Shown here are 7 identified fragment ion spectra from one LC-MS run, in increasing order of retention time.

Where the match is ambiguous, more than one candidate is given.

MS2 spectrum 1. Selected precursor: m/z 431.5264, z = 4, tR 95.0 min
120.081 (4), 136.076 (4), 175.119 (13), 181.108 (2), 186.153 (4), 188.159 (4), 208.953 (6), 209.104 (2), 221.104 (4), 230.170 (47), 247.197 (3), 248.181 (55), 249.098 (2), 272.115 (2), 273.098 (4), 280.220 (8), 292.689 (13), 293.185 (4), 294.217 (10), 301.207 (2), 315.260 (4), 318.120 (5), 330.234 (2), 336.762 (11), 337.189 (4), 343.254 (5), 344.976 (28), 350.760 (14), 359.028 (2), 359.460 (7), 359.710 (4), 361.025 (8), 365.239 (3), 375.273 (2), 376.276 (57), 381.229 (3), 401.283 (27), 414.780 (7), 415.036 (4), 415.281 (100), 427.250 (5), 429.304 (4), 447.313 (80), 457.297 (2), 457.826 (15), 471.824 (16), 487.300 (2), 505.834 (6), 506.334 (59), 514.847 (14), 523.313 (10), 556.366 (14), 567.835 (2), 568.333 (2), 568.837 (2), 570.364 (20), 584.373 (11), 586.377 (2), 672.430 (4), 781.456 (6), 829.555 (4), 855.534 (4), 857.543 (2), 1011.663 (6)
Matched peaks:
m/z 376.276: y1
m/z 447.313: y2
m/z 584.373: y3
m/z 292.689: y3²⁺
m/z 781.456: y5
m/z 568.837: y8²⁺
m/z 294.217: b1²⁺
m/z 350.760: b2²⁺
m/z 829.555: b3
m/z 415.281: b3²⁺
m/z 471.824: b4²⁺
m/z 1011.663: b5
m/z 506.334: b5²⁺
m/z 570.364: b6²⁺
m/z 429.304: y2-H2O
m/z 181.108: int(HA-CO)
m/z 209.104: int(HA)
m/z 230.170: tag ion
Rank 1: [+229.1629]-K[+229.1629]IEIS[-18.0106]QHAK[+229.1629]
ID confidence: good, 90%
Modified residues: a TMT 6/10/11-plex tag on the N-terminus, a TMT 6/10/11-plex tag on K1, dehydration on S5 and a TMT 6/10/11-plex tag on K9
Explained intensity: 58%
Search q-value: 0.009
Measured neutral mass: 1722.076 Da

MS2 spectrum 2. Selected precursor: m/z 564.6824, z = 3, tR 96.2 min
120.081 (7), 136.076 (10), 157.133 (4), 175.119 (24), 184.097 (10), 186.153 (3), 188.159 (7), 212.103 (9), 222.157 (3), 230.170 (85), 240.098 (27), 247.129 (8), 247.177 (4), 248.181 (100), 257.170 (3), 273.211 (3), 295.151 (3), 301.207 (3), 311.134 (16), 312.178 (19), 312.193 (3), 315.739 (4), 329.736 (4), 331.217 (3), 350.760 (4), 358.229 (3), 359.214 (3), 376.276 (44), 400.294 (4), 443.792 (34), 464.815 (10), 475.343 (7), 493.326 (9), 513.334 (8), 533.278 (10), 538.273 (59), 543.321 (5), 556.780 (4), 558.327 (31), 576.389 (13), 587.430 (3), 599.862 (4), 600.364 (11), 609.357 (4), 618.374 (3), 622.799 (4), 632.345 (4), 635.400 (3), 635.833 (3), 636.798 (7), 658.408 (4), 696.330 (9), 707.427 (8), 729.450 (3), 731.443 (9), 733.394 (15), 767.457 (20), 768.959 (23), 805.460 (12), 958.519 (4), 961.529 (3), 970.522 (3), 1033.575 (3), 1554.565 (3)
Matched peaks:
m/z 376.276: y1
m/z 475.343: y2
m/z 576.389: y3
m/z 805.460: y5
m/z 1033.575: y7
m/z 301.207: b1
m/z 329.736: b2²⁺
m/z 443.792: b4²⁺
m/z 558.327: b6²⁺
m/z 273.211: a1
m/z 230.170: tag ion
Rank 1: [+229.1629]-AK[+229.1629]LDNDTVK[+229.1629] as its M+1 isotope
ID confidence: firm, 99%
Modified residues: a TMT 6/10/11-plex tag on the N-terminus, a TMT 6/10/11-plex tag on K2 and a TMT 6/10/11-plex tag on K9
Explained intensity: 31%
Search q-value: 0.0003
Measured neutral mass: 1691.025 Da (M+1 peak)

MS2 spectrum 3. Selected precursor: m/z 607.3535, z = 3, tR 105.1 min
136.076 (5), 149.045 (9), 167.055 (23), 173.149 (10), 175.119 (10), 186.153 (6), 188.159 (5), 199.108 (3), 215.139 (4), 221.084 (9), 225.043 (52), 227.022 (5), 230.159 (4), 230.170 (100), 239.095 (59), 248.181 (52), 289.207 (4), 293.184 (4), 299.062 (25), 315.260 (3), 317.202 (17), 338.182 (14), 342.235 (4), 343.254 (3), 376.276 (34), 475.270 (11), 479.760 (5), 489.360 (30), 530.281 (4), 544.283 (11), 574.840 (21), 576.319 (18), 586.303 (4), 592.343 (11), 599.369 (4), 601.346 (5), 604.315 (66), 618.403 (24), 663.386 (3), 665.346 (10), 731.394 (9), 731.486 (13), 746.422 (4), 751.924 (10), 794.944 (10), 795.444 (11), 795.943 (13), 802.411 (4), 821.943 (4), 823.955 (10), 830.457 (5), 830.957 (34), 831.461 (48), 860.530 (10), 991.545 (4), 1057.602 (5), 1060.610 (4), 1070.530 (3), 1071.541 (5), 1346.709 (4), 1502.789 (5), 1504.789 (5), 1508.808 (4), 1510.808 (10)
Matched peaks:
m/z 376.276: y1
m/z 489.360: y2
m/z 618.403: y3
m/z 731.486: y4
m/z 860.530: y5
m/z 317.202: b1
m/z 475.270: b3
m/z 604.315: b4
m/z 802.411: b6
m/z 479.760: b7²⁺
m/z 544.283: b8²⁺
m/z 665.346: b10²⁺
m/z 663.386: y9-H2O²⁺
m/z 586.303: b4-H2O
m/z 1070.530: b8-NH3
m/z 289.207: a1
m/z 576.319: a4
m/z 230.170: tag ion
m/z 1071.541: b8-NH3 iso1
Rank 1: [+229.1629]-STGEPTREIELK[+229.1629] as its M+2 isotope
ID confidence: firm, 99%
Modified residues: a TMT 6/10/11-plex tag on the N-terminus and a TMT 6/10/11-plex tag on K12
Explained intensity: 40%
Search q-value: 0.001
Measured neutral mass: 1819.039 Da (M+2 peak)

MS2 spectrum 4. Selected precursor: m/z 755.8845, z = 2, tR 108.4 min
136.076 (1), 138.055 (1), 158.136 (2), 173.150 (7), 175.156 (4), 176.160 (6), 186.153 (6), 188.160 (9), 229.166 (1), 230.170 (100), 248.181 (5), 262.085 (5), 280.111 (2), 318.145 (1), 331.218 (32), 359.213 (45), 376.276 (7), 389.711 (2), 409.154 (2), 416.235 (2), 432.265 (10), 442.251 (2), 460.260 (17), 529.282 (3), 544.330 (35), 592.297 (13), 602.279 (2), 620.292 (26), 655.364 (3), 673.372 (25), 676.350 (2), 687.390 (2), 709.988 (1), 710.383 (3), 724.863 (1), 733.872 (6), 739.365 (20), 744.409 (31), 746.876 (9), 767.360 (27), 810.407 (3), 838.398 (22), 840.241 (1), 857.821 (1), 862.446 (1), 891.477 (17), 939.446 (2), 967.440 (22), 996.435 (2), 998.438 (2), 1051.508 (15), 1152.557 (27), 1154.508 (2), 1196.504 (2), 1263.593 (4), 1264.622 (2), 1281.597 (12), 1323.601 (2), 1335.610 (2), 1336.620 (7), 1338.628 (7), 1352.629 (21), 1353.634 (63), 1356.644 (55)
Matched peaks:
m/z 376.276: y1
m/z 544.330: y3
m/z 673.372: y4
m/z 744.409: y5
m/z 891.477: y6
m/z 1051.508: y7
m/z 1152.557: y8
m/z 359.213: b1
m/z 460.260: b2
m/z 620.292: b3
m/z 767.360: b4
m/z 838.398: b5
m/z 967.440: b6
m/z 655.364: y4-H2O
m/z 442.251: b2-H2O
m/z 602.279: b3-H2O
m/z 331.218: a1
m/z 432.265: a2
m/z 592.297: a3
m/z 739.365: a4
m/z 810.407: a5
m/z 939.446: a6
m/z 746.876: p-H2O²⁺
m/z 262.085: int(TC[+57.0215])
m/z 409.154: int(TC[+57.0215]F)
m/z 230.170: tag ion
Rank 1: [+229.1629]-ETC[+57.0215]FAEE[-18.0106]GK[+229.1629]
ID confidence: good, 90%
Modified residues: a TMT 6/10/11-plex tag on the N-terminus, carbamidomethylation on C3, dehydration on E7 and a TMT 6/10/11-plex tag on K9
Explained intensity: 67%
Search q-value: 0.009
Measured neutral mass: 1509.754 Da

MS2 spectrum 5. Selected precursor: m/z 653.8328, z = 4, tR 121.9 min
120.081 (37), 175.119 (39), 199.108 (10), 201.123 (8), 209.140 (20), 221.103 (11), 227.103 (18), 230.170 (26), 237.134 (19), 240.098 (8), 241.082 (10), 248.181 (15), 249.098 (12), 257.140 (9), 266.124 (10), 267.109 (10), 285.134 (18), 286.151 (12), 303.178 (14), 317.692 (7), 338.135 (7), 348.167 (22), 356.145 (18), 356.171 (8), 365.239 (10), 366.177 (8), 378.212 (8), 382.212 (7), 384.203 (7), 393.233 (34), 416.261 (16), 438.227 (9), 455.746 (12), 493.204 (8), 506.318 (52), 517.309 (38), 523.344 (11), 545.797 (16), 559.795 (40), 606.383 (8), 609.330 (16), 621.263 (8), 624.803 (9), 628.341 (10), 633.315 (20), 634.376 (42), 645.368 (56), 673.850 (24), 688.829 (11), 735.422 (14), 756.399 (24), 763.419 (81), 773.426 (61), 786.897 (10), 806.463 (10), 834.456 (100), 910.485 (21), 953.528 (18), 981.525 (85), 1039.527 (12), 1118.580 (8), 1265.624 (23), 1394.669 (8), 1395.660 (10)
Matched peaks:
m/z 175.119: y1
m/z 303.178: y2
m/z 416.261: y3
m/z 517.309: y4
m/z 645.368: y5
m/z 773.426: y6
m/z 910.485: y7
m/z 455.746: y7²⁺
m/z 1039.527: y8
m/z 1265.624: y10
m/z 633.315: y10²⁺
m/z 1394.669: y11
m/z 393.233: b1
m/z 506.318: b2
m/z 634.376: b3
m/z 763.419: b4
m/z 834.456: b5
m/z 981.525: b6
m/z 1118.580: b7
m/z 559.795: b7²⁺
m/z 609.330: b8²⁺
m/z 673.850: b9²⁺
m/z 786.897: b11²⁺
m/z 286.151: y2-NH3
m/z 628.341: y5-NH3
m/z 756.399: y6-NH3
m/z 378.212: y6-H2O²⁺
m/z 624.803: y10-NH3²⁺
m/z 688.829: y11-H2O²⁺
m/z 365.239: a1
m/z 606.383: a3
m/z 735.422: a4
m/z 806.463: a5
m/z 953.528: a6
m/z 199.108: int(EP-CO)
m/z 209.140: int(HV-CO)
m/z 227.103: int(EP)
m/z 237.134: int(HV)
m/z 249.098: int(EH-H2O)
m/z 257.140: int(FH-CO)
m/z 266.124: int(HQ)
m/z 267.109: int(EH)
m/z 285.134: int(FH)
m/z 338.135: int(EPE-H2O)
m/z 348.167: int(HVE-H2O)
m/z 356.145: int(EPE)
m/z 356.171: int(AFH)
m/z 366.177: int(HVE)
m/z 384.203: int(FHV)
m/z 493.204: int(PEEH)
m/z 621.263: int(PEEHQ)
m/z 120.081: imm(F)
m/z 230.170: tag ion
Rank 1: [+229.1629]-YLQEAFHVEPEEHQQTLQR as its M+1 isotope
ID confidence: firm, 99%
Modified residues: a TMT 6/10/11-plex tag on the N-terminus
Explained intensity: 92%
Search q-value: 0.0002
Measured neutral mass: 2611.302 Da (M+1 peak)

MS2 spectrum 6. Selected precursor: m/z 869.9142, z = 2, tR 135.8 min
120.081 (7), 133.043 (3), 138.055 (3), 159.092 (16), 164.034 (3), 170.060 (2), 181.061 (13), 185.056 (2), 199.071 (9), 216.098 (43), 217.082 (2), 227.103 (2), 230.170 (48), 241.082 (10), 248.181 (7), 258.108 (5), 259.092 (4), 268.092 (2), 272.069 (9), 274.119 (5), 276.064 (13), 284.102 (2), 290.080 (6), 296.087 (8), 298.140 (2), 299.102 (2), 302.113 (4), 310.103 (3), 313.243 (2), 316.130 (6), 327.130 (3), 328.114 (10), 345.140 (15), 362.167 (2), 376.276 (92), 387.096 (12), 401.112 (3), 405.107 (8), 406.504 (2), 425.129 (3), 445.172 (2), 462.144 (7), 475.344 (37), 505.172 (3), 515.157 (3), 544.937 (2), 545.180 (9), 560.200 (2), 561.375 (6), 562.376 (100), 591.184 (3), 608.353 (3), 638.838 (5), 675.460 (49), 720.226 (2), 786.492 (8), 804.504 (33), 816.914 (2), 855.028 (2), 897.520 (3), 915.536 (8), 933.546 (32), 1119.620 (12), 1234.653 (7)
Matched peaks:
m/z 376.276: y1
m/z 475.344: y2
m/z 562.376: y3
m/z 675.460: y4
m/z 804.504: y5
m/z 933.546: y6
m/z 1119.620: y7
m/z 1234.653: y8
m/z 216.098: b2
m/z 345.140: b3
m/z 505.172: b4
m/z 786.492: y5-H2O
m/z 915.536: y6-H2O
m/z 199.071: b2-NH3
m/z 327.130: b3-H2O
m/z 328.114: b3-NH3
m/z 241.082: int(EE-H2O)
m/z 258.108: int(QE)
m/z 259.092: int(EE)
m/z 272.069: int(EC[+57.0215]-H2O)
m/z 274.119: int(DW-CO)
m/z 276.064: int(C[+57.0215]D)
m/z 290.080: int(EC[+57.0215])
m/z 302.113: int(DW)
m/z 316.130: int(WE)
m/z 387.096: int(EC[+57.0215]D-H2O)
m/z 405.107: int(EC[+57.0215]D)
m/z 445.172: int(WEE)
m/z 462.144: int(C[+57.0215]DW)
m/z 560.200: int(DWEE)
m/z 591.184: int(EC[+57.0215]DW)
m/z 133.043: imm(C(cam))
m/z 159.092: imm(W)
m/z 230.170: tag ion
Rank 1: SQEC[+57.0215]DWEEISVK[+229.1629]
ID confidence: firm, 99%
Modified residues: carbamidomethylation on C4 and a TMT 6/10/11-plex tag on K12
Explained intensity: 85%
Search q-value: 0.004
Measured neutral mass: 1737.814 Da

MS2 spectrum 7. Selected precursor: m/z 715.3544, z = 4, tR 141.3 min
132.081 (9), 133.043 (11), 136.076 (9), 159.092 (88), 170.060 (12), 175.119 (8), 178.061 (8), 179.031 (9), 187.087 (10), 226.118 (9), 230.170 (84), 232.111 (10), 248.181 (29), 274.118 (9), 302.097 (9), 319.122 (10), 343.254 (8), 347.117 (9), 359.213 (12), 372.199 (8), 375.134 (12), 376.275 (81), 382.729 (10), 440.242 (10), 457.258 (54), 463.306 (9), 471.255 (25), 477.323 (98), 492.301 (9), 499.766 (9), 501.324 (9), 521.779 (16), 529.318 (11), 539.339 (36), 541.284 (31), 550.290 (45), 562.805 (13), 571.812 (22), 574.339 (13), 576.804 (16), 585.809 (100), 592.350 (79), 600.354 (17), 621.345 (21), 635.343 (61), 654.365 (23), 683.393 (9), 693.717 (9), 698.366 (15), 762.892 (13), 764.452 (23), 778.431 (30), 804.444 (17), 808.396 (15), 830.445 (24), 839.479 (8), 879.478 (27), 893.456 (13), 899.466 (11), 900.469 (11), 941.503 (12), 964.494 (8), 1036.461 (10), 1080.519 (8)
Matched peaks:
m/z 376.275: y1
m/z 477.323: y2
m/z 592.350: y3
m/z 778.431: y4
m/z 893.456: y5
m/z 964.494: y6
m/z 343.254: b1
m/z 501.324: b3
m/z 574.339: y3-H2O
m/z 804.444: b6-CH4SO
m/z 941.503: b7-CH4SO
m/z 302.097: int(DAD)
m/z 375.134: int(C[+57.0215]VD)
m/z 133.043: imm(C(cam))
m/z 136.076: imm(Y)
m/z 159.092: imm(W)
m/z 230.170: tag ion
Rank 1: [+229.1629]-LGTYM[+15.9949]GHTGAVWC[+57.0215]VDADWDTK[+229.1629] as its M+1 isotope
ID confidence: good, 85%
Other possibilities: none of these (speculative, 15%)
Modified residues: a TMT 6/10/11-plex tag on the N-terminus, oxidation on M5, carbamidomethylation on C13 and a TMT 6/10/11-plex tag on K21
Explained intensity: 40%
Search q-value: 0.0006
Measured neutral mass: 2857.388 Da (M+1 peak)

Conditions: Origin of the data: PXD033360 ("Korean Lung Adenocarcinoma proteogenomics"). Sample source (organism): Homo sapiens. Sample details: material: lung tissue; clinical group: never-smoker lung adenocarcinoma without EGFR or ALK alteration; extract: tryptic peptides, high-pH reversed-phase fraction, global proteome; fraction: 4. Enzyme: trypsin. Note that the data were acquired on Q Exactive with HCD fragmentation.